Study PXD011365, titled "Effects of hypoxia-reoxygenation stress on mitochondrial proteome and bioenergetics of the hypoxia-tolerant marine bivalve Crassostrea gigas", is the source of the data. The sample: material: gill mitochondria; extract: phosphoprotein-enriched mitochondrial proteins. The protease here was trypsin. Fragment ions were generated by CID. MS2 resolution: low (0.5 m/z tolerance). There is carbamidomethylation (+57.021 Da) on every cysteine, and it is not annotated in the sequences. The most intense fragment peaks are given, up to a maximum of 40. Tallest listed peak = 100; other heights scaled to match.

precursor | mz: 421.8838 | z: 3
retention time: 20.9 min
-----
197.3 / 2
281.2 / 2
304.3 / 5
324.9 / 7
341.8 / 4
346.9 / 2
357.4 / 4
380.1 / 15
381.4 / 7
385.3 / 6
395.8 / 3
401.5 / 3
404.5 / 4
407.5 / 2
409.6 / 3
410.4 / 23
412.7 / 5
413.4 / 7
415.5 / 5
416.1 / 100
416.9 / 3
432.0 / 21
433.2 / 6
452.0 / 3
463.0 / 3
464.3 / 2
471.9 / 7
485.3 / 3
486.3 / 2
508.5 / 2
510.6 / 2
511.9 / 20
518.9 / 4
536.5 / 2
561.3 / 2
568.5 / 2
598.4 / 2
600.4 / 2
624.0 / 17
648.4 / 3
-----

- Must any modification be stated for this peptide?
  None to report.

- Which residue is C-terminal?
  Arginine, written R.

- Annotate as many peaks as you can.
  433.2 y3+; 561.3 y4+; 648.4 y5+; 381.4 y6++; 432.0 y7++; 511.9 y8++; 568.5 y9++; 485.3 b4-H2O+

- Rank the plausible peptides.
  QLCTLSKEER
Confidence: 0.99

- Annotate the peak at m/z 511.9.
  m/z 511.9 is assigned as y8++, that is, the last 8 residues (CTLSKEER), charge 2+.

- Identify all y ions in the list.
  y3, y4, y5, y6, y7, y8 and y9.